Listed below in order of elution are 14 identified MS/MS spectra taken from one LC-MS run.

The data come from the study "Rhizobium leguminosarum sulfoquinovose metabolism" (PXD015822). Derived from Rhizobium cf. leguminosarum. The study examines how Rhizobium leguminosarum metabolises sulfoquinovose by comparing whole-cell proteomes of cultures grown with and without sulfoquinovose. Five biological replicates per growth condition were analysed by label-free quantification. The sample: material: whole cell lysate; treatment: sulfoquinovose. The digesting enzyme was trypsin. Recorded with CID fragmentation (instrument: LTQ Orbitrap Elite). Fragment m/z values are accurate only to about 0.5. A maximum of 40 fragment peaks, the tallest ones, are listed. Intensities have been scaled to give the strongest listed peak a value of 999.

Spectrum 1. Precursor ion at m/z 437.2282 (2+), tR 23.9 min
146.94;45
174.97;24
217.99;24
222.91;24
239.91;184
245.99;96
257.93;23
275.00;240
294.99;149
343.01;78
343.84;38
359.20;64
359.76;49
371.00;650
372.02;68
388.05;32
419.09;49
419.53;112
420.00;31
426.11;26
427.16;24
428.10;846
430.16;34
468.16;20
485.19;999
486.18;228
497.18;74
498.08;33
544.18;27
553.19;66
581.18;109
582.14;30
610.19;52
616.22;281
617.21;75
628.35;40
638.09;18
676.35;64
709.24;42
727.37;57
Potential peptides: {"EQMPIGAK": "99%"}
Molecular formula: C37H64N10O12S | Backbone bonds with an ion: 6 of 7
Fragment matches: 146.94 = y1 | 217.99 = y2 | 275.00 = y3 | 388.05 = y4 | 485.19 = y5 | 616.22 = y6 | 239.91 = b2-H2O | 371.00 = b3-H2O | 581.18 = b5-H2O | 638.09 = b6-H2O | 709.24 = b7-H2O | 428.10 = p-H2O 2+ | 617.21 = y6 M+1

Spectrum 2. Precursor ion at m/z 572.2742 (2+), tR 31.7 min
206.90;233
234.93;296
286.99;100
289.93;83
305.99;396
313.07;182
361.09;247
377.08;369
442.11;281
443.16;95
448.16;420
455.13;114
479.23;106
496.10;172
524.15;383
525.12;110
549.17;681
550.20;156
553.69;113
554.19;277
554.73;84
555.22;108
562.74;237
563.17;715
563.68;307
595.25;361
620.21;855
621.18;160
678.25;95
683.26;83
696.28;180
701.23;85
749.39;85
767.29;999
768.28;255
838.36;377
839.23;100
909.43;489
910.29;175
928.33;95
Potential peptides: {"AYAAFATSADR": "99%"}
Molecular formula: C50H74N14O17 | Backbone bonds with an ion: 8 of 10
Fragment matches: 289.93 = y2 | 361.09 = y3 | 448.16 = y4 | 549.17 = y5 | 620.21 = y6 | 767.29 = y7 | 838.36 = y8 | 909.43 = y9 | 455.13 = y9 2+ | 234.93 = b2 | 305.99 = b3 | 377.08 = b4 | 524.15 = b5 | 595.25 = b6 | 696.28 = b7 | 678.25 = b7-H2O | 563.17 = p-H2O 2+ | 525.12 = b5 M+1 | 550.20 = y5 M+1 | 621.18 = y6 M+1 | 768.28 = y7 M+1 | 839.23 = y8 M+1 | 910.29 = y9 M+1

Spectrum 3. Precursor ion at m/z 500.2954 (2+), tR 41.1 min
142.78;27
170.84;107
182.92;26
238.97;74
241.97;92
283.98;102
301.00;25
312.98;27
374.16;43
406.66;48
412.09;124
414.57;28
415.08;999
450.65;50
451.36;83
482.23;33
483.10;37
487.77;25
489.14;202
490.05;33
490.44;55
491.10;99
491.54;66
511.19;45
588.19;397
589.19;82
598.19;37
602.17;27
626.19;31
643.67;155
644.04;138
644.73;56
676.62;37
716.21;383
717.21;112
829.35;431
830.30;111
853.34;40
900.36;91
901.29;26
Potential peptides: {"VALQVDGGLK": "99%"}
Molecular formula: C44H78N12O14 | Backbone bonds with an ion: 7 of 9
Fragment matches: 374.16 = y4 | 489.14 = y5 | 588.19 = y6 | 716.21 = y7 | 829.35 = y8 | 415.08 = y8 2+ | 900.36 = y9 | 450.65 = y9 2+ | 170.84 = b2 | 283.98 = b3 | 412.09 = b4 | 511.19 = b5 | 626.19 = b6 | 853.34 = b9 | 241.97 = y2-H2O | 483.10 = a5 | 598.19 = a6 | 491.10 = p-H2O 2+ | 490.05 = y5 M+1 | 589.19 = y6 M+1 | 717.21 = y7 M+1 | 830.30 = y8 M+1 | 901.29 = y9 M+1

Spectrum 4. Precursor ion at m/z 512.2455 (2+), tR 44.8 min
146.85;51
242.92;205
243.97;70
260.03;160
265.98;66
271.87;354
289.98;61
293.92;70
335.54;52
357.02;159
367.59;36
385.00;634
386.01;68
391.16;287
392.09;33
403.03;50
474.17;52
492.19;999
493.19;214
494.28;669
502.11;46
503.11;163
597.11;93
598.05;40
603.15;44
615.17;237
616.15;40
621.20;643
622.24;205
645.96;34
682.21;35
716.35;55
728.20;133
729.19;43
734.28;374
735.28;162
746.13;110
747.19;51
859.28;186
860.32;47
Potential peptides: {"EC(+57.02)LETMLK": "99%"}
Molecular formula: C42H74N10O15S2 | Backbone bonds with an ion: 5 of 7
Fragment matches: 260.03 = y2 | 391.16 = y3 | 492.19 = y4 | 621.20 = y5 | 734.28 = y6 | 367.59 = y6 2+ | 289.98 = b2 | 403.03 = b3 | 474.17 = y4-H2O | 603.15 = y5-H2O | 716.35 = y6-H2O | 271.87 = b2-H2O | 385.00 = b3-H2O | 615.17 = b5-H2O | 746.13 = b6-H2O | 859.28 = b7-H2O | 503.11 = p-H2O 2+ | 392.09 = y3 M+1 | 493.19 = y4 M+1 | 622.24 = y5 M+1 | 735.28 = y6 M+1 | 860.32 = b7-H2O M+1

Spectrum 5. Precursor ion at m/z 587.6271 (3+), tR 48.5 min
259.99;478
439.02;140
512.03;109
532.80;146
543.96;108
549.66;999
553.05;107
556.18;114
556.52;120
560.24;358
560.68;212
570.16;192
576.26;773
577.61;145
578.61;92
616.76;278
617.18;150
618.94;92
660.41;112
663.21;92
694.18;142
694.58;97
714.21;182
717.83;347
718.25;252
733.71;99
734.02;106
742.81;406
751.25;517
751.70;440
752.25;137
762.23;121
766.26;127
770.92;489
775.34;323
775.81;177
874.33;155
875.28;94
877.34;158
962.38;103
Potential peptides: {"NPDDSINKPEYLDLK": "99%"}
Molecular formula: C77H121N19O28 | Backbone bonds with an ion: 10 of 14
Fragment matches: 259.99 = y2 | 877.34 = y7 | 560.24 = y9 2+ | 616.76 = y10 2+ | 660.41 = y11 2+ | 717.83 = y12 2+ | 775.34 = y13 2+ | 549.66 = y14 3+ | 556.18 = b10 2+ | 694.18 = b12 2+ | 751.25 = b13 2+

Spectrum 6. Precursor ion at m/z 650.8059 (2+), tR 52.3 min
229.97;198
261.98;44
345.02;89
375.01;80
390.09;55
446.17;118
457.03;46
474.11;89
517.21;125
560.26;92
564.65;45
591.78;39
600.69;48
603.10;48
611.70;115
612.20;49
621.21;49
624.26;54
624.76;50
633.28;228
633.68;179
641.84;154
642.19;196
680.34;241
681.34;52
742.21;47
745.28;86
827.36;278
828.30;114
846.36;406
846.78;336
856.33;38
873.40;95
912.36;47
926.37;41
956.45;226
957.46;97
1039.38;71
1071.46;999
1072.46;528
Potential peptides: {"TQDEFYAALDK": "99%"}
Molecular formula: C58H85N13O21 | Backbone bonds with an ion: 9 of 10
Fragment matches: 261.98 = y2 | 375.01 = y3 | 446.17 = y4 | 517.21 = y5 | 680.34 = y6 | 827.36 = y7 | 956.45 = y8 | 1071.46 = y9 | 600.69 = y10 2+ | 229.97 = b2 | 345.02 = b3 | 474.11 = b4 | 621.21 = b5 | 926.37 = b8 | 1039.38 = b9 | 457.03 = b4-NH3 | 603.10 = b5-H2O | 641.84 = p-H2O 2+ | 681.34 = y6 M+1 | 828.30 = y7 M+1 | 957.46 = y8 M+1 | 1072.46 = y9 M+1

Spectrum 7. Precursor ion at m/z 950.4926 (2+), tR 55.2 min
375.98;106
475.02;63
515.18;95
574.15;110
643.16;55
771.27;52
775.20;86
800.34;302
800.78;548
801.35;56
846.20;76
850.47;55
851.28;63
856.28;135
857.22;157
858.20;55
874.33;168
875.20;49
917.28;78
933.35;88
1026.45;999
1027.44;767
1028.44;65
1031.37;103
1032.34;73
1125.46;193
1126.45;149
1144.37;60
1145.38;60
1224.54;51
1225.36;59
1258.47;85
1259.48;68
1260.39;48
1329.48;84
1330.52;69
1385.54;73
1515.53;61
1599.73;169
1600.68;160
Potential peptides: {"NSVPYDVVPGTAGQPATVK": "90%"}
Molecular formula: C84H134N22O28 | Backbone bonds with an ion: 8 of 18
Fragment matches: 515.18 = y5 | 643.16 = y6 | 771.27 = y8 | 1026.45 = y11 | 1125.46 = y12 | 1224.54 = y13 | 1599.73 = y16 | 800.78 = y16 2+ | 775.20 = b7 | 874.33 = b8 | 1028.44 = b10 | 1385.54 = b14 | 856.28 = b8-H2O | 857.22 = b8-NH3 | 846.20 = a8 | 858.20 = b8-NH3 M+1 | 875.20 = b8 M+1 | 1027.44 = y11 M+1 | 1126.45 = y12 M+1 | 1600.68 = y16 M+1

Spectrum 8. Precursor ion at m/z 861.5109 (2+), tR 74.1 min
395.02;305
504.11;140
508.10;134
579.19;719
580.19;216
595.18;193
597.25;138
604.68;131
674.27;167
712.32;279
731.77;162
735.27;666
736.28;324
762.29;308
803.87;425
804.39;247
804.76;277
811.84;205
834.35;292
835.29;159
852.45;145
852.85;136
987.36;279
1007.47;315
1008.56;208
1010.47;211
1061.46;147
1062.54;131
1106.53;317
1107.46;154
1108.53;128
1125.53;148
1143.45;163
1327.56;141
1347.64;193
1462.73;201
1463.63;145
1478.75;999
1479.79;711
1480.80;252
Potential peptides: {"DVIIRDPVVVTASLPK": "90%"}
Molecular formula: C78H136N20O23 | Backbone bonds with an ion: 6 of 15
Fragment matches: 1010.47 = y10 | 1125.53 = y11 | 803.87 = y15 2+ | 597.25 = b5 | 712.32 = b6 | 1007.47 = b9 | 1106.53 = b10 | 1478.75 = b14 | 579.19 = b5-H2O | 1347.64 = b13-H2O | 852.45 = p-H2O 2+ | 1008.56 = b9 M+1 | 1107.46 = b10 M+1 | 1479.79 = b14 M+1

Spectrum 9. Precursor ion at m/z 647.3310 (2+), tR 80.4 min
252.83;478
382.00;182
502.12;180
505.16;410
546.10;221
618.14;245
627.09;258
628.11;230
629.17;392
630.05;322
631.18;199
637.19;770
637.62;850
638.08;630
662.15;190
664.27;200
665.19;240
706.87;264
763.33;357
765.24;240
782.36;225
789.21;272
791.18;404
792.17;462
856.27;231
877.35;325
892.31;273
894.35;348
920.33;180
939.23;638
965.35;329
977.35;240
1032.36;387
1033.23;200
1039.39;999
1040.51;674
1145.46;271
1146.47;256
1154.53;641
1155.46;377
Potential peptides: {"GAAEAEFLNLMK": "90%"}
Molecular formula: C57H92N14O18S | Backbone bonds with an ion: 5 of 11
Fragment matches: 505.16 = y4 | 618.14 = y5 | 765.24 = y6 | 894.35 = y7 | 965.35 = y8 | 789.21 = b8 | 382.00 = b5-H2O

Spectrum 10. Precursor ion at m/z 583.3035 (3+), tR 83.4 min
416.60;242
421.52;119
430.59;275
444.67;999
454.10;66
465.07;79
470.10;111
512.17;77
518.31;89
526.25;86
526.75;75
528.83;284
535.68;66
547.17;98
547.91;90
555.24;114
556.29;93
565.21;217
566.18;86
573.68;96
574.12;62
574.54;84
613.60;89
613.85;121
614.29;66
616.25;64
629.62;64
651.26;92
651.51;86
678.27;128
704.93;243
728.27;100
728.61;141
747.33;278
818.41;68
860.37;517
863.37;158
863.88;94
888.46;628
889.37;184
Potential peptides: {"DKDSVAMLPIMEASLK": "90%"}
Molecular formula: C75H130N18O25S2 | Backbone bonds with an ion: 5 of 15
Fragment matches: 547.17 = y5 | 678.27 = y6 | 888.46 = y8 | 444.67 = y8 2+ | 616.25 = b6 | 747.33 = b7 | 860.37 = b8 | 430.59 = b8 2+ | 535.68 = b10 2+ | 526.75 = b10-H2O 2+ | 889.37 = y8 M+1

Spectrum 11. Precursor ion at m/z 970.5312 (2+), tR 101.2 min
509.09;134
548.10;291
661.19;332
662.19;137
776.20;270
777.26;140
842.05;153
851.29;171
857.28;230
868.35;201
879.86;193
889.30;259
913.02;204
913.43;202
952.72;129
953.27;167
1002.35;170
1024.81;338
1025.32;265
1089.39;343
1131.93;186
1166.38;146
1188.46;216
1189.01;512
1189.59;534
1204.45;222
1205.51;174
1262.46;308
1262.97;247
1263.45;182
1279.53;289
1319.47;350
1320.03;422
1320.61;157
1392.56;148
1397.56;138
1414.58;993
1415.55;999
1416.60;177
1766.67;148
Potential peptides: {"LLGNQPIDSLLDLGTGTGR": "90%"}
Molecular formula: C83H142N24O29 | Backbone bonds with an ion: 9 of 18
Fragment matches: 548.10 = y6 | 661.19 = y7 | 776.20 = y8 | 889.30 = y9 | 1002.35 = y10 | 1089.39 = y11 | 1204.45 = y12 | 1414.58 = y14 | 857.28 = y17 2+ | 851.29 = b8 | 1279.53 = b12 | 1392.56 = b13 | 1397.56 = y14-NH3 | 509.09 = b5-NH3 | 1262.46 = b12-NH3 | 662.19 = y7 M+1 | 777.26 = y8 M+1 | 1205.51 = y12 M+1 | 1415.55 = y14 M+1

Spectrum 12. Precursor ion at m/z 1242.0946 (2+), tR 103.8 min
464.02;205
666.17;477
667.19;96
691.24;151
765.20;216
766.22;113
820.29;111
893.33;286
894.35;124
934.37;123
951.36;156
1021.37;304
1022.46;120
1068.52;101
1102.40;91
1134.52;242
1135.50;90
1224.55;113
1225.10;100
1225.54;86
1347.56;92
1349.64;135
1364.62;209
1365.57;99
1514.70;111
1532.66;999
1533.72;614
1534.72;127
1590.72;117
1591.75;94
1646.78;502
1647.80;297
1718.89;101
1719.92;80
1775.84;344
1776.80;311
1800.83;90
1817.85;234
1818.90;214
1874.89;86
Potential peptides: {"AYLFNVENPAETLQQVSDSAMR": "99%"}
Molecular formula: C107H167N29O37S | Backbone bonds with an ion: 12 of 21
Fragment matches: 464.02 = y4 | 666.17 = y6 | 765.20 = y7 | 893.33 = y8 | 1021.37 = y9 | 1134.52 = y10 | 1364.62 = y12 | 1532.66 = y14 | 1646.78 = y15 | 1775.84 = y16 | 1874.89 = y17 | 1068.52 = y19 2+ | 951.36 = b8 | 1349.64 = b12 | 1590.72 = b14 | 1718.89 = b15 | 1817.85 = b16 | 1347.56 = y12-NH3 | 1514.70 = y14-H2O | 691.24 = b6-NH3 | 820.29 = b7-NH3 | 934.37 = b8-NH3 | 1102.40 = b10-NH3 | 1800.83 = b16-NH3 | 667.19 = y6 M+1 | 766.22 = y7 M+1 | 894.35 = y8 M+1 | 1022.46 = y9 M+1 | 1135.50 = y10 M+1 | 1365.57 = y12 M+1 | 1533.72 = y14 M+1 | 1591.75 = b14 M+1 | 1647.80 = y15 M+1 | 1719.92 = b15 M+1 | 1776.80 = y16 M+1 | 1818.90 = b16 M+1

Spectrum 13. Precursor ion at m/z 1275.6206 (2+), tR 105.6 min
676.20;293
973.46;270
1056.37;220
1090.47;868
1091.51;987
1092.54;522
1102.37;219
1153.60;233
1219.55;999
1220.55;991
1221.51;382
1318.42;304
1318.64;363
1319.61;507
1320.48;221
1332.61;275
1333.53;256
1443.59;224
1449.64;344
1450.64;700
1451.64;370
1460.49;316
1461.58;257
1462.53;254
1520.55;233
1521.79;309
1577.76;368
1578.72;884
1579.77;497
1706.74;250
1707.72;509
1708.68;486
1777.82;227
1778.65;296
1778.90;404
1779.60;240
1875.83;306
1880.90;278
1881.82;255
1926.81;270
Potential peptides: {"LPDNVSFAEGAMVEPFAVGMQAAAK": "90%"}
Molecular formula: C113H176N28O35S2 | Backbone bonds with an ion: 10 of 24
Fragment matches: 676.20 = y7 | 1090.47 = y11 | 1219.55 = y12 | 1318.64 = y13 | 1449.64 = y14 | 1520.55 = y15 | 1577.76 = y16 | 1706.74 = y17 | 1777.82 = y18 | 1056.37 = y21 2+ | 973.46 = b9 | 1460.49 = b14 | 1443.59 = b14-NH3 | 1461.58 = b14 M+1 | 1778.65 = y18 M+1

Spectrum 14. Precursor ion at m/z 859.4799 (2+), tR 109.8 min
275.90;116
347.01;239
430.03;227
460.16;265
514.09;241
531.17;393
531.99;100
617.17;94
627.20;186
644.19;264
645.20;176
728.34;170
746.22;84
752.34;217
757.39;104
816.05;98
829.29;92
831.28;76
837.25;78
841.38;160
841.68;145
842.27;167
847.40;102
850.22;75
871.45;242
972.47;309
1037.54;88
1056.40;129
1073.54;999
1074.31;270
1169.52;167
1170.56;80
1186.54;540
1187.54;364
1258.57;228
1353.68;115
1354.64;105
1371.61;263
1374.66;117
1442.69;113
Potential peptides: {"TIEGMITTNILALATR": "99%"}
Molecular formula: C74H132N20O24S | Backbone bonds with an ion: 12 of 15
Fragment matches: 275.90 = y2 | 347.01 = y3 | 460.16 = y4 | 531.17 = y5 | 644.19 = y6 | 757.39 = y7 | 871.45 = y8 | 972.47 = y9 | 1073.54 = y10 | 1186.54 = y11 | 1374.66 = y13 | 752.34 = y14 2+ | 645.20 = b6 | 746.22 = b7 | 847.40 = b8 | 1258.57 = b12 | 1371.61 = b13 | 1442.69 = b14 | 514.09 = b5-H2O | 627.20 = b6-H2O | 728.34 = b7-H2O | 829.29 = b8-H2O | 1056.40 = b10-H2O | 1353.68 = b13-H2O | 617.17 = a6 | 1169.52 = b11-H2O or y11-NH3 | 850.22 = p-H2O 2+ | 531.99 = y5 M+1